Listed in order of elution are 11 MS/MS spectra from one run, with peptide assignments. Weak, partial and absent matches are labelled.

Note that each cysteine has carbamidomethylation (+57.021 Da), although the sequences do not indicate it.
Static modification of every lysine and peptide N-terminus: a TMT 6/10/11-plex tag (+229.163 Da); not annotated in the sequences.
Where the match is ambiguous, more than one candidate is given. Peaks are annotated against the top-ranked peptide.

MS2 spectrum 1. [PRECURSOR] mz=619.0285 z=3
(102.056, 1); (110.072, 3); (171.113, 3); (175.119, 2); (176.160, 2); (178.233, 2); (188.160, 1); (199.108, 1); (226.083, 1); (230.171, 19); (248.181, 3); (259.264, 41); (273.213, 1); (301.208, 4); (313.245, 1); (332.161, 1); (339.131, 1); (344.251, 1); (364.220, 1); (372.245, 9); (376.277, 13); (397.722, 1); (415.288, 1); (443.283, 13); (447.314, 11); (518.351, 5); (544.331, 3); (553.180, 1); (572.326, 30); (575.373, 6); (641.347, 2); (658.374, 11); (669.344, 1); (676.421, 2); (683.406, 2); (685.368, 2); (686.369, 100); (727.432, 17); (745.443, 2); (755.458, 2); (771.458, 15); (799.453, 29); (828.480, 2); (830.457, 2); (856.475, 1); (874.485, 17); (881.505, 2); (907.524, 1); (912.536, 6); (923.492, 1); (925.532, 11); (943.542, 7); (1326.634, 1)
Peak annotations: 376.28 is y(1)+, 447.31 is y(2)+, 518.35 is y(3)+, 575.37 is y(4)+, 676.42 is y(5)+, 745.44 is y(6)+, 943.54 is y(8)+, 301.21 is b(1)+, 372.25 is b(2)+, 443.28 is b(3)+, 572.33 is b(4)+, 686.37 is b(5)+, 799.45 is b(6)+, 912.54 is b(7)+, 727.43 is y(6)-H2O+, 364.22 is y(6)-H2O++, 828.48 is y(7)-H2O+, 925.53 is y(8)-H2O+, 669.34 is b(5)-NH3+, 273.21 is a(1)+, 344.25 is a(2)+, 415.29 is a(3)+, 544.33 is a(4)+, 658.37 is a(5)+, 771.46 is a(6)+, 171.11 is internal PT-CO, 199.11 is internal PT, 102.06 is E immonium, 230.17 is whole tag
Candidate: AAAENIIPTS(-18.01)TGAAK (60%); or AAAENIIPT(-18.01)STGAAK (25%); or AAAENIIPTST(-18.01)GAAK (5%)
These differ only in where the modification sits.
Source protein: Glyceraldehyde-3-phosphate dehydrogenase 1 (gapA, P09124)

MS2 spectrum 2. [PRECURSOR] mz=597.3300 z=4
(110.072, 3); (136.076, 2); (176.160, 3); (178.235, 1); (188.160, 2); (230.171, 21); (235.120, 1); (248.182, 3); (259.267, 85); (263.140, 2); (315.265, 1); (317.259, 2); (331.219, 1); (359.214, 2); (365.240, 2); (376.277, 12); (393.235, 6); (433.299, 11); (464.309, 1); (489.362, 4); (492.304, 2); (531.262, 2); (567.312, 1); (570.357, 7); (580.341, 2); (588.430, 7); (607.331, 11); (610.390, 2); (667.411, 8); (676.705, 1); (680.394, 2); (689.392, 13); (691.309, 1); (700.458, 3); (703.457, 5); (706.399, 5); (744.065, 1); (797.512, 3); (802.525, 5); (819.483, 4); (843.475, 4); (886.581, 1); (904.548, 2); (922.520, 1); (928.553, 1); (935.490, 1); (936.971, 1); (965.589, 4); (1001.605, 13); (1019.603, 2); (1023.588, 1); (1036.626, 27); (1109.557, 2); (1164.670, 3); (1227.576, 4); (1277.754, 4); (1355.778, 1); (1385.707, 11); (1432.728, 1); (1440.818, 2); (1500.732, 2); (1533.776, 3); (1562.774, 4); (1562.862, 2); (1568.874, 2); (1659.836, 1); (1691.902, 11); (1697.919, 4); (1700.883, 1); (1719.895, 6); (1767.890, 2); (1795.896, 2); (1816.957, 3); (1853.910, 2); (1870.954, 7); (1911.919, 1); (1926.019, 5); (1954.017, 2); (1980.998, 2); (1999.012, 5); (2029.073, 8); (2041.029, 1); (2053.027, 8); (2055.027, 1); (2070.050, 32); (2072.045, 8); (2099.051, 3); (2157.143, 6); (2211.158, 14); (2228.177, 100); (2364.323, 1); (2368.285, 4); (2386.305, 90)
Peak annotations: 376.28 is y(1)+, 433.30 is y(2)+, 570.36 is y(3)+, 667.41 is y(4)+, 1109.56 is y(7)+, 1385.71 is y(9)+, 1500.73 is y(10)+, 676.71 is y(13)+++, 359.21 is b(1)+, 886.58 is b(4)+, 1001.61 is b(5)+, 1164.67 is b(6)+, 1277.75 is b(7)+, 1440.82 is b(8)+, 1568.87 is b(9)+, 1719.90 is b(10)+, 1816.96 is b(11)+, 1954.02 is b(12)+, 492.30 is b(5)-H2O++, 331.22 is a(1)+, 1691.90 is a(10)+, 1926.02 is a(12)+, 2386.31 is p+, 110.07 is H immonium, 136.08 is Y immonium, 230.17 is whole tag
Candidate: EGLKDYLYQEPHGK with a sodium ion in place of a proton (+21.982 Da) (unlocalised) (40%)

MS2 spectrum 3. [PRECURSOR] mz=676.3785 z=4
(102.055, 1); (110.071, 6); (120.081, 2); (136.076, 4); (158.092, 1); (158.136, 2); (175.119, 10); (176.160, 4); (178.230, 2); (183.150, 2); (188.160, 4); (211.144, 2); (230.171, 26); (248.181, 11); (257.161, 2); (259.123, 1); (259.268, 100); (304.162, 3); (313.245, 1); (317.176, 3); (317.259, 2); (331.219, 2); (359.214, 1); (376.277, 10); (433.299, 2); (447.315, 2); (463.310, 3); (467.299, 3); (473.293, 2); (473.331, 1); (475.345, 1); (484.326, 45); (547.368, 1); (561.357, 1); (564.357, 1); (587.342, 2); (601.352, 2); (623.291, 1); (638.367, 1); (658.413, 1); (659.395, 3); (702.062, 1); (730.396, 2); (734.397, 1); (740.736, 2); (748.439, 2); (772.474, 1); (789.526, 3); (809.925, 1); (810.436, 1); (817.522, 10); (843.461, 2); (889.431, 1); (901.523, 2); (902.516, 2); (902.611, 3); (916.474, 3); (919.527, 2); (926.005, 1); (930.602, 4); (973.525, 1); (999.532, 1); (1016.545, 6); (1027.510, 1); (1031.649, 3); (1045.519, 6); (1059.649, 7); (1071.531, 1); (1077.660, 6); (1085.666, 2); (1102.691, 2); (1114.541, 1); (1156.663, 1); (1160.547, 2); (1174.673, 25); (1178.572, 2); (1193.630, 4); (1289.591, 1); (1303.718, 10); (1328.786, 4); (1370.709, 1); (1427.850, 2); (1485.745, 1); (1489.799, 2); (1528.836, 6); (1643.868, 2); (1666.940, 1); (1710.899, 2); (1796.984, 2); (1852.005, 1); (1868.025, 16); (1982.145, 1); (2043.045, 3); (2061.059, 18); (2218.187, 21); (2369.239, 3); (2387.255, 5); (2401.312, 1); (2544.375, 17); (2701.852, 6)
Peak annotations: 175.12 is y(1)+, 484.33 is y(4)+, 1528.84 is y(10)+, 1643.87 is y(11)+, 331.22 is b(1)+, 817.52 is b(3)+, 930.60 is b(4)+, 1059.65 is b(5)+, 1174.67 is b(6)+, 1303.72 is b(7)+, 1489.80 is b(8)+, 809.93 is b(9)++, 702.06 is b(11)+++, 843.46 is b(15)+++, 158.09 is y(1)-NH3+, 257.16 is y(2)-NH3+, 467.30 is y(4)-NH3+, 1156.66 is b(6)-H2O+, 789.53 is a(3)+, 902.61 is a(4)+, 1031.65 is a(5)+, 601.35 is internal QKD, 730.40 is internal EQKD, 102.06 is E immonium, 230.17 is whole tag
Candidate: TKEIEN(+0.98)EWEQKDPLVR (99%)
Modifications: deamidation on N6
Calculated mass: 2701.4895 Da
Source protein: Pyruvate dehydrogenase E1 component subunit alpha (pdhA, P21881)

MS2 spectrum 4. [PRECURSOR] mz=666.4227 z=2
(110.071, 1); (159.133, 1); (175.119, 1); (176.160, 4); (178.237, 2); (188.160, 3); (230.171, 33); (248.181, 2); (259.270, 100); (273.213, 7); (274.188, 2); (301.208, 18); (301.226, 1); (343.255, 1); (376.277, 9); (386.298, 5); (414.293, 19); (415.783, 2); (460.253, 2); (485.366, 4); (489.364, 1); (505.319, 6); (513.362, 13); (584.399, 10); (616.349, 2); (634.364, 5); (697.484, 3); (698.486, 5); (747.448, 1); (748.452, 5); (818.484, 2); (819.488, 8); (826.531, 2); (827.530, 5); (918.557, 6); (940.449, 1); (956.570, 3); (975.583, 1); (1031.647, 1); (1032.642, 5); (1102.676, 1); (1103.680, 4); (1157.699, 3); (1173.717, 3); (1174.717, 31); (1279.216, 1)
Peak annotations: 376.28 is y(1)+, 505.32 is y(2)+, 634.36 is y(3)+, 747.45 is y(4)+, 818.48 is y(5)+, 301.21 is b(1)+, 414.29 is b(2)+, 513.36 is b(3)+, 584.40 is b(4)+, 697.48 is b(5)+, 826.53 is b(6)+, 616.35 is y(3)-H2O+, 273.21 is a(1)+, 386.30 is a(2)+, 485.37 is a(3)+, 230.17 is whole tag, 698.49 is b(5)+ M+1, 748.45 is y(4)+ M+1, 819.49 is y(5)+ M+1, 827.53 is b(6)+ M+1
Candidate: ALVALEEK at M+1 (99%)
Modifications: only the fixed ones
Calculated mass: 1329.8273 Da
Source protein: Ribonuclease R (rnr, O32231)

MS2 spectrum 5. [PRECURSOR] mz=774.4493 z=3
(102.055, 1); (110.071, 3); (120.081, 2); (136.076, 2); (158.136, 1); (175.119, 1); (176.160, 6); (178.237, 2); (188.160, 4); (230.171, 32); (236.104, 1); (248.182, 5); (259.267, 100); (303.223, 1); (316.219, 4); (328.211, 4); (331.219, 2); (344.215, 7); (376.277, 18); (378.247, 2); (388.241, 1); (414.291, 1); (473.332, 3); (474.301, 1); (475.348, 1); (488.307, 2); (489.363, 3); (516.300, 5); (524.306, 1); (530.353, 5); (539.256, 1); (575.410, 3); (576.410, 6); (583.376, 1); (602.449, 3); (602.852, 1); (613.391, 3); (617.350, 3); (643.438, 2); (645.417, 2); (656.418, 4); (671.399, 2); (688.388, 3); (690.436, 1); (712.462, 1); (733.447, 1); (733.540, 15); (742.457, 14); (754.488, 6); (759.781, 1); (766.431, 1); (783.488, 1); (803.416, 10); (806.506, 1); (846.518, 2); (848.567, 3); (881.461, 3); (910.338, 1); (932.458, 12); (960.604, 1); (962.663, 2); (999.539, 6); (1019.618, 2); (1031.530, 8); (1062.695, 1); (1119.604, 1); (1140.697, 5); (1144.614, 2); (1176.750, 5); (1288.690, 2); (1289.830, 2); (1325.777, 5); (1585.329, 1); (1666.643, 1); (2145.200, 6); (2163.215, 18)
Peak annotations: 376.28 is y(1)+, 733.54 is y(2)+, 848.57 is y(3)+, 1062.70 is y(5)+, 1176.75 is y(6)+, 1289.83 is y(7)+, 645.42 is y(7)++, 331.22 is b(1)+, 388.24 is b(2)+, 516.30 is b(3)+, 617.35 is b(4)+, 688.39 is b(5)+, 803.42 is b(6)+, 932.46 is b(7)+, 1031.53 is b(8)+, 1144.61 is b(9)+, 303.22 is a(1)+, 488.31 is a(3)+, 102.06 is E immonium, 230.17 is whole tag
Candidate: TGQTADEVLNTLN(+0.98)KK at M+1 (90%)
Modifications: deamidation on N13
Calculated mass: 2319.3254 Da
Source protein: Acetate kinase (ackA, P37877)

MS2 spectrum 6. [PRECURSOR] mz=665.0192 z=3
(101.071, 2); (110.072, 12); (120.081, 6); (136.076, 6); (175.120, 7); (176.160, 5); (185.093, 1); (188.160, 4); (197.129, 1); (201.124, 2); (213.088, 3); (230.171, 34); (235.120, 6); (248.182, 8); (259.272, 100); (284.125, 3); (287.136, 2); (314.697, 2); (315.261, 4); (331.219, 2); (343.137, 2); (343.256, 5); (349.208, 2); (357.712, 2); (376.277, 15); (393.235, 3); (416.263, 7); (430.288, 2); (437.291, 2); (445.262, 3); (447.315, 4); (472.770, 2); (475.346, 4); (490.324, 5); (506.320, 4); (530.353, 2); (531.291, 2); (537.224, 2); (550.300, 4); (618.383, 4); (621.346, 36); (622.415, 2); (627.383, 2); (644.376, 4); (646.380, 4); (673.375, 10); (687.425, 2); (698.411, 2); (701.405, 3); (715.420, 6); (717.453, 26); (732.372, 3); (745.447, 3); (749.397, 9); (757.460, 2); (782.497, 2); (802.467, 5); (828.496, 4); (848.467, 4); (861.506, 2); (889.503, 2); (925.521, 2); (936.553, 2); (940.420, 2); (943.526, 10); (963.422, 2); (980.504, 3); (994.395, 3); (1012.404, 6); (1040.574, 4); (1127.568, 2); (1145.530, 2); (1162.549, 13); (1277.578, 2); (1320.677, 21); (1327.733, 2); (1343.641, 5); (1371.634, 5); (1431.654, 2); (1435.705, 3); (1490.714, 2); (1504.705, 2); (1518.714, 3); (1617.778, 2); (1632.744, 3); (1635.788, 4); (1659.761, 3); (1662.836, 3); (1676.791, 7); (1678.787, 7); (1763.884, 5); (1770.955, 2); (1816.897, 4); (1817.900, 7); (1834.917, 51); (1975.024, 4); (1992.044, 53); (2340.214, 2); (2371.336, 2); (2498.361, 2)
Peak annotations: 376.28 is y(1)+, 475.35 is y(2)+, 622.42 is y(3)+, 1320.68 is y(10)+, 1435.71 is y(11)+, 1662.84 is y(13)+, 331.22 is b(1)+, 445.26 is b(2)+, 673.38 is b(4)+, 1371.63 is b(11)+, 1518.71 is b(12)+, 1617.78 is b(13)+, 530.35 is a(3)+, 1343.64 is a(11)+, 1490.71 is a(12)+, 101.07 is Q immonium, 120.08 is F immonium, 230.17 is whole tag
Candidate: TNIDGGQAFSEFVK + a sodium ion in place of a proton (+21.982 Da) (site open) (40%); or YLM(+15.99)GVGSPDALIDGAIR (30%)
The evidence is split between these peptides.

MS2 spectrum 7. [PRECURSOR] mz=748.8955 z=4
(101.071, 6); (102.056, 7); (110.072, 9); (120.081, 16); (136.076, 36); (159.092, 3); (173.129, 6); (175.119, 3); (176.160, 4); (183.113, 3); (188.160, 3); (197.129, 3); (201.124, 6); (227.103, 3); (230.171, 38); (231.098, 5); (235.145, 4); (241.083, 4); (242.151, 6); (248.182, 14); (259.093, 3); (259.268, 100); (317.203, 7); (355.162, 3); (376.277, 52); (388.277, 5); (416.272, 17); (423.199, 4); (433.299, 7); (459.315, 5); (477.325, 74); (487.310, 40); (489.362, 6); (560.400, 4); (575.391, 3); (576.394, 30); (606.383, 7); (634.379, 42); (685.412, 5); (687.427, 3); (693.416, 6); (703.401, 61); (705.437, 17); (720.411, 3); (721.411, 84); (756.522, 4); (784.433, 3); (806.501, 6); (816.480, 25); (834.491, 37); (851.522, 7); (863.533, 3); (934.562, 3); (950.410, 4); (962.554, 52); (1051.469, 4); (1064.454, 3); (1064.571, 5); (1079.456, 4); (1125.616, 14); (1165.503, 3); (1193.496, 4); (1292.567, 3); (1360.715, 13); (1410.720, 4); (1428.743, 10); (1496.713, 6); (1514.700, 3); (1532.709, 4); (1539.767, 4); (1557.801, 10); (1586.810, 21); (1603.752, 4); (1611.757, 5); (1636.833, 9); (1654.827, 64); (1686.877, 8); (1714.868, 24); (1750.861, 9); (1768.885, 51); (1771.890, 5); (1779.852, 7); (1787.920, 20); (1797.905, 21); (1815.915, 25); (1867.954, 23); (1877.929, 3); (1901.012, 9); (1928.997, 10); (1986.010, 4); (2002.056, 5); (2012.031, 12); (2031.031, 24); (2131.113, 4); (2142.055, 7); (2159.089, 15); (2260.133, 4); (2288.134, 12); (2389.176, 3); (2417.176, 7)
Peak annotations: 376.28 is y(1)+, 477.33 is y(2)+, 576.39 is y(3)+, 705.44 is y(4)+, 1064.57 is y(7)+, 1557.80 is y(11)+, 1654.83 is y(12)+, 1768.89 is y(13)+, 1867.95 is y(14)+, 2031.03 is y(15)+, 317.20 is b(1)+, 416.27 is b(2)+, 487.31 is b(3)+, 634.38 is b(4)+, 721.41 is b(5)+, 834.49 is b(6)+, 962.55 is b(7)+, 1125.62 is b(8)+, 1586.81 is b(12)+, 1714.87 is b(13)+, 1815.92 is b(14)+, 1929.00 is b(15)+, 2159.09 is b(17)+, 2288.13 is b(18)+, 2417.18 is b(19)+, 687.43 is y(4)-H2O+, 1539.77 is y(11)-H2O+, 1636.83 is y(12)-H2O+, 1750.86 is y(13)-H2O+, 703.40 is b(5)-H2O+, 816.48 is b(6)-H2O+, 1797.91 is b(14)-H2O+, 2012.03 is b(16)-H2O+, 2142.06 is b(17)-NH3+, 388.28 is a(2)+, 459.32 is a(3)+, 606.38 is a(4)+, 693.42 is a(5)+, 806.50 is a(6)+, 934.56 is a(7)+, 1686.88 is a(13)+, 1787.92 is a(14)+, 1901.01 is a(15)+, 2260.13 is a(18)+, 2389.18 is a(19)+, 173.13 is internal SL-CO, 183.11 is internal SL-H2O, 201.12 is internal SL, 231.10 is internal TE, 241.08 is internal EE-H2O, 242.15 is internal LQ, 259.09 is internal EE, 101.07 is Q immonium, 102.06 is E immonium, 120.08 is F immonium, 136.08 is Y immonium, 230.17 is whole tag
Candidate: SVAFSLQYVNPEQTLTEEEVTK with a sodium ion in place of a proton (+21.982 Da) (unlocalised) (90%)
Source protein: Phenylalanine--tRNA ligase beta subunit (pheT, P17922)

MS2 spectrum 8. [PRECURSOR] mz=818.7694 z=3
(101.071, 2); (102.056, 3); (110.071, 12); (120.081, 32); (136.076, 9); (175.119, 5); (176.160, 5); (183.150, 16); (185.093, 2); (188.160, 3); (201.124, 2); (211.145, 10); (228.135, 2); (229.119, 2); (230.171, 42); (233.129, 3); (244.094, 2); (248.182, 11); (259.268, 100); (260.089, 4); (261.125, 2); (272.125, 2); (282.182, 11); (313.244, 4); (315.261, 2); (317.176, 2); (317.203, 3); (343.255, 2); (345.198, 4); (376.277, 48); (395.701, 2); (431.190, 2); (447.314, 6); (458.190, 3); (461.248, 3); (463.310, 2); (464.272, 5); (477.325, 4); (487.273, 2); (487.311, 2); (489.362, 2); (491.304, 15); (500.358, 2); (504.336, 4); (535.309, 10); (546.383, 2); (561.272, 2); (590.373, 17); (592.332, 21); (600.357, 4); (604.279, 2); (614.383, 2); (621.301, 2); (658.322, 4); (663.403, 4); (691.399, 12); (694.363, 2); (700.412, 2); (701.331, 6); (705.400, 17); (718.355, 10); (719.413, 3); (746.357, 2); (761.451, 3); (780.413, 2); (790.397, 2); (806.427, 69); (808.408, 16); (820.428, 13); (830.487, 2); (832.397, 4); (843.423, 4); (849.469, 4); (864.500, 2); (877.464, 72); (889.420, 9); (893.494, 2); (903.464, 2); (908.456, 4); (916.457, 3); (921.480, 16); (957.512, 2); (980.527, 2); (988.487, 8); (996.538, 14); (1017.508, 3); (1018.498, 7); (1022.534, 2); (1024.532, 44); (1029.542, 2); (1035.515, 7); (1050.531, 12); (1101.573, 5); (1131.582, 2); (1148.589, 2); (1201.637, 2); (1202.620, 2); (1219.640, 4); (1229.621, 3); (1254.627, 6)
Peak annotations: 376.28 is y(1)+, 491.30 is y(2)+, 590.37 is y(3)+, 705.40 is y(4)+, 820.43 is y(5)+, 921.48 is y(6)+, 1035.52 is y(7)+, 1219.64 is y(9)+, 317.20 is b(1)+, 464.27 is b(2)+, 535.31 is b(3)+, 592.33 is b(4)+, 691.40 is b(5)+, 806.43 is b(6)+, 877.46 is b(7)+, 1024.53 is b(8)+, 903.46 is y(6)-H2O+, 1017.51 is y(7)-H2O+, 1018.50 is y(7)-NH3+, 1131.58 is y(8)-NH3+, 1201.64 is y(9)-H2O+, 1202.62 is y(9)-NH3+, 780.41 is y(12)-NH3++, 663.40 is a(5)+, 849.47 is a(7)+, 996.54 is a(8)+, 183.15 is internal PI-CO, 211.15 is internal PI, 228.14 is internal LN, 272.13 is internal GVD, 282.18 is internal PIA, 120.08 is F immonium, 230.17 is whole tag
Candidate: SFAGVDAFPIALNTN(+0.98)DVDK at M+1 (90%)
Modifications: deamidation on N15
Calculated mass: 2452.2892 Da
Source protein: Bifunctional malic/malolactic enzyme (ytsJ, O34962)

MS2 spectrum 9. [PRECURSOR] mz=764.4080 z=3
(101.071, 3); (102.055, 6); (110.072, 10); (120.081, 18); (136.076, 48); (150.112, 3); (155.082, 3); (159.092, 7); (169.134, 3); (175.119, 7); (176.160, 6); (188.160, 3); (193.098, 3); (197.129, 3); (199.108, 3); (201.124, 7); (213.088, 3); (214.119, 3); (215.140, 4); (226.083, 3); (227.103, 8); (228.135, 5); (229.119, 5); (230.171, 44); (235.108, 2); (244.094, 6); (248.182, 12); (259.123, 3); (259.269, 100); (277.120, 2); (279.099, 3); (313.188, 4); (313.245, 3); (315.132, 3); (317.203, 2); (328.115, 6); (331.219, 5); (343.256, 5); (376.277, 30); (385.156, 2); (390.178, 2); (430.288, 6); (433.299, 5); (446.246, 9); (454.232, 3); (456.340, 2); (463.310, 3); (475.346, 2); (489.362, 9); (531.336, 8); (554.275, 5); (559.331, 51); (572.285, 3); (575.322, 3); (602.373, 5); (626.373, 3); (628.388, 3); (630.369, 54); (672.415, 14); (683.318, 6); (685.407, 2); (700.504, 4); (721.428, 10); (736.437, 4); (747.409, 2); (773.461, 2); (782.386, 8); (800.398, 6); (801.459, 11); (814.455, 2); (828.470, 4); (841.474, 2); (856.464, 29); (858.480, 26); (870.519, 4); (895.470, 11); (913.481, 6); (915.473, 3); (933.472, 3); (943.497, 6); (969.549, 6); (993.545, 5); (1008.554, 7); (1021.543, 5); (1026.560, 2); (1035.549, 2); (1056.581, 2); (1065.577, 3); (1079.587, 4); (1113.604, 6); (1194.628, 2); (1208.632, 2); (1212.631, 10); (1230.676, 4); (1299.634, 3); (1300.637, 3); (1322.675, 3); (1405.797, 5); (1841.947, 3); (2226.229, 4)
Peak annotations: none
Candidate: no reliable match

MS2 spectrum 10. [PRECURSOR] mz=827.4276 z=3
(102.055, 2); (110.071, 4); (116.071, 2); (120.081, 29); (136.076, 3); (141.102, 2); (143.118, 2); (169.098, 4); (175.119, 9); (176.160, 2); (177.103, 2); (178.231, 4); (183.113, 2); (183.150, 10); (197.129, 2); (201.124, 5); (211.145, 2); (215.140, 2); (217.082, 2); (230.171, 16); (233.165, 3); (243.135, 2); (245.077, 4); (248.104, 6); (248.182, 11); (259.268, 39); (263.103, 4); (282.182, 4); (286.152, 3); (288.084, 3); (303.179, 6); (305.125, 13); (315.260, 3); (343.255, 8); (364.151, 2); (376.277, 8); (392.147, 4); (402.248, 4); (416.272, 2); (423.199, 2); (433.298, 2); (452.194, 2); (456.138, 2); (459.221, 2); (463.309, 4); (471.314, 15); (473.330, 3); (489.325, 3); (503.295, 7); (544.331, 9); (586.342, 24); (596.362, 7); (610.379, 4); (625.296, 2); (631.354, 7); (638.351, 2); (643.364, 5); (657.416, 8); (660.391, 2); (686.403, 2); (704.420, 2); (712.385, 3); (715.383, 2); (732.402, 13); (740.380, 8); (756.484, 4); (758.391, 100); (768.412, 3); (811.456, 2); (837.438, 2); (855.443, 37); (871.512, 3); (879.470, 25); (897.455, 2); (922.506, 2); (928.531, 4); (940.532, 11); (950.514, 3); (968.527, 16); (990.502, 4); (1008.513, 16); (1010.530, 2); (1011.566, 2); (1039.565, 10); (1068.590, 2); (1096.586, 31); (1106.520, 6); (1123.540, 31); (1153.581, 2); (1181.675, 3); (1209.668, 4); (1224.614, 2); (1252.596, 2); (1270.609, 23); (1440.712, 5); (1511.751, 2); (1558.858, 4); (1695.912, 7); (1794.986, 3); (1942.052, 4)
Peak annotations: 175.12 is y(1)+, 303.18 is y(2)+, 402.25 is y(3)+, 503.30 is y(4)+, 631.35 is y(5)+, 732.40 is y(6)+, 879.47 is y(7)+, 1008.51 is y(8)+, 1123.54 is y(9)+, 1270.61 is y(10)+, 1440.71 is y(12)+, 1511.75 is y(13)+, 343.26 is b(1)+, 471.31 is b(2)+, 586.34 is b(3)+, 643.36 is b(4)+, 758.39 is b(5)+, 855.44 is b(6)+, 968.53 is b(7)+, 1039.57 is b(8)+, 1096.59 is b(9)+, 1209.67 is b(10)+, 286.15 is y(2)-NH3+, 990.50 is y(8)-H2O+, 1106.52 is y(9)-NH3+, 1252.60 is y(10)-H2O+, 740.38 is b(5)-H2O+, 837.44 is b(6)-H2O+, 950.51 is b(7)-H2O+, 315.26 is a(1)+, 940.53 is a(7)+, 1011.57 is a(8)+, 1068.59 is a(9)+, 1181.68 is a(10)+, 183.11 is internal TV-H2O, 183.15 is internal PI-CO, 201.12 is internal TV, 211.15 is internal PI, 217.08 is internal DE-CO, 245.08 is internal DE, 263.10 is internal FD, 282.18 is internal PIA, 288.08 is internal N(+0.98)GD, 392.15 is internal FDE, 102.06 is E immonium, 120.08 is F immonium, 230.17 is whole tag
Candidate: IQN(+0.98)GDPIAGLFDEFTQTVQR at M+1 (90%)
Modifications: deamidation on N3
Calculated mass: 2478.2594 Da
Source protein: Probable spore germination lipoprotein YhcN (yhcN, P54598)

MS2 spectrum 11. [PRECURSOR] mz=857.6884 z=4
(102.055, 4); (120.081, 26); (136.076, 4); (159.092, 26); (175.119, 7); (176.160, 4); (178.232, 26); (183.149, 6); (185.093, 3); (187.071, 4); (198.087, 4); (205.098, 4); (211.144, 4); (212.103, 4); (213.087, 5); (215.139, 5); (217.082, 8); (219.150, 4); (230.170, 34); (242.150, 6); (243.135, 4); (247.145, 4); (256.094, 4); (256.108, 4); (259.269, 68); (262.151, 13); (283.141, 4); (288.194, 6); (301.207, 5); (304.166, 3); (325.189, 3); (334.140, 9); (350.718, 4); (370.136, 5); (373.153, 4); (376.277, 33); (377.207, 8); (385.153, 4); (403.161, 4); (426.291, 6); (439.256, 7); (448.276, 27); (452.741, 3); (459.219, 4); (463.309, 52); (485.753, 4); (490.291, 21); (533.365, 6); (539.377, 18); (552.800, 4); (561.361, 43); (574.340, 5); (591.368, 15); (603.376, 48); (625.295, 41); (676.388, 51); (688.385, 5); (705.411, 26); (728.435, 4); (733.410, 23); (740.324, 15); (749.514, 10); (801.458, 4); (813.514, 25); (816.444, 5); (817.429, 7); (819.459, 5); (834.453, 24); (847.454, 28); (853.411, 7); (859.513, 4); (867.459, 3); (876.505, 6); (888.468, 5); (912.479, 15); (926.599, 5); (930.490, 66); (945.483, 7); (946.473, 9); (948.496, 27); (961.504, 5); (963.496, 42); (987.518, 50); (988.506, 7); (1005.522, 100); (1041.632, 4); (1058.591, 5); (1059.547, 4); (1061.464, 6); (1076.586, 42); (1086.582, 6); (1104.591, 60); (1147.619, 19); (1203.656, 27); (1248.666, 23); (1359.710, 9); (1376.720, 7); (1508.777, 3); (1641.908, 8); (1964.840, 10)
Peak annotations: 376.28 is y(1)+, 463.31 is y(2)+, 591.37 is y(3)+, 705.41 is y(4)+, 834.45 is y(5)+, 963.50 is y(6)+, 1076.59 is y(7)+, 1147.62 is y(8)+, 1248.67 is y(9)+, 1376.72 is y(10)+, 301.21 is b(1)+, 448.28 is b(2)+, 561.36 is b(3)+, 676.39 is b(4)+, 733.41 is b(5)+, 847.45 is b(6)+, 948.50 is b(7)+, 1005.52 is b(8)+, 1104.59 is b(9)+, 1203.66 is b(10)+, 574.34 is y(3)-NH3+, 688.39 is y(4)-NH3+, 816.44 is y(5)-H2O+, 817.43 is y(5)-NH3+, 945.48 is y(6)-H2O+, 1059.55 is y(7)-NH3+, 1359.71 is y(10)-NH3+, 930.49 is b(7)-H2O+, 987.52 is b(8)-H2O+, 1086.58 is b(9)-H2O+, 533.37 is a(3)+, 819.46 is a(6)+, 187.07 is internal GE, 205.10 is internal FG, 215.14 is internal EI-CO, 217.08 is internal SE, 219.15 is internal VF-CO, 242.15 is internal IQ, 243.14 is internal EI, 247.15 is internal VF, 304.17 is internal VFG, 334.14 is internal FGE, 373.15 is internal GEW, 385.15 is internal EWS-H2O, 403.16 is internal EWS, 102.06 is E immonium, 120.08 is F immonium, 159.09 is W immonium, 230.17 is whole tag
Candidate: AFIN(+0.98)GNTGVVFGEWSEIQTAIEENQSK (99%)
Modifications: deamidation on N4
Calculated mass: 3426.7349 Da
Source protein: 2,3,4,5-tetrahydropyridine-2,6-dicarboxylate N-acetyltransferase (dapH, O34981)

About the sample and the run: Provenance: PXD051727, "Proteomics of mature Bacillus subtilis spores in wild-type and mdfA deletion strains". In terms of species, the sample is from Bacillus subtilis PY79. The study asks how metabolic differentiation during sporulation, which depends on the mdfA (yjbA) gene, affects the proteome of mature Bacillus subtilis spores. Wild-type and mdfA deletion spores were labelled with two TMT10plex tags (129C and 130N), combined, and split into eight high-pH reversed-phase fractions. enzyme=trypsin. Instrument used: Orbitrap Fusion.